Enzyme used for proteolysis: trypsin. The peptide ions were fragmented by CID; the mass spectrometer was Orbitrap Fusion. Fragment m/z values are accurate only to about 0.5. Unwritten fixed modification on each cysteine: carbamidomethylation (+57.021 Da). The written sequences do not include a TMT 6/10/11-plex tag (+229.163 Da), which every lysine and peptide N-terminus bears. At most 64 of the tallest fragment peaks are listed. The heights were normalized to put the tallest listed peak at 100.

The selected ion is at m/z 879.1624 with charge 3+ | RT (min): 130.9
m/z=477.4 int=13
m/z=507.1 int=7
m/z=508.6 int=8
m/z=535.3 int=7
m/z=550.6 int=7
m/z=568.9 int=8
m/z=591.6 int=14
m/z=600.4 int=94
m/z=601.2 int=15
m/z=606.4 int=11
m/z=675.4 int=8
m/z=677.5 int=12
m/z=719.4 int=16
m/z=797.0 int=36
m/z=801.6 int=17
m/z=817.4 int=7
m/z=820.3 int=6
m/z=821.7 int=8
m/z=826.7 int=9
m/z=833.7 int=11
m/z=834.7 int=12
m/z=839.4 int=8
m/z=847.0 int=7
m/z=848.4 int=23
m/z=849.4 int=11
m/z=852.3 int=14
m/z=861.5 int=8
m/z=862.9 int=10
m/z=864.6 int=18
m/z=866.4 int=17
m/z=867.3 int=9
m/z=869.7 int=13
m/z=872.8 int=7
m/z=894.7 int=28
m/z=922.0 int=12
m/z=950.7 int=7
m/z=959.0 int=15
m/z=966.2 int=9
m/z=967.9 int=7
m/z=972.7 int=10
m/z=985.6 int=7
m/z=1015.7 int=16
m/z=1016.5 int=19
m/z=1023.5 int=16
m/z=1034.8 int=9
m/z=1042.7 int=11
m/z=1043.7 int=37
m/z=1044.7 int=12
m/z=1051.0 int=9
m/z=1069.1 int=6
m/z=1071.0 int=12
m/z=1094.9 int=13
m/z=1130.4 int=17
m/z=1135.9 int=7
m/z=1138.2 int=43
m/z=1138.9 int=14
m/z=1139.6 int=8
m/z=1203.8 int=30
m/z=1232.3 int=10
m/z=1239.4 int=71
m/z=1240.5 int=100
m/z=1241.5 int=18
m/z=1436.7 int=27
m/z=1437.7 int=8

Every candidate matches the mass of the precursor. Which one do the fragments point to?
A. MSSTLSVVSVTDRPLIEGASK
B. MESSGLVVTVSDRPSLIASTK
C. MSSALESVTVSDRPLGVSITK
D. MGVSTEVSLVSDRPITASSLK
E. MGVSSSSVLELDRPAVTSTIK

Final answer: C, MSSALESVTVSDRPLGVSITK.

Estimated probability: 99%
What each peak is:
y9(2+)	600.4
y20(2+)	1138.2
y8	1043.7
b13(2+)	797.0
y15(2+)	894.7
b12	1436.7
b6	848.4
b8-18	1016.5
y13(2+)	801.6
y17(2+)	1015.7
b18(2+)	1023.5
b5	719.4
y16(2+)	959.0
y19(2+)	1094.9
y2	477.4
y8+i	1044.7
y4	677.5
b4	606.4
y6	833.7
b6+i	849.4
y18(2+)	1051.0
b12+i	1437.7
b3	535.3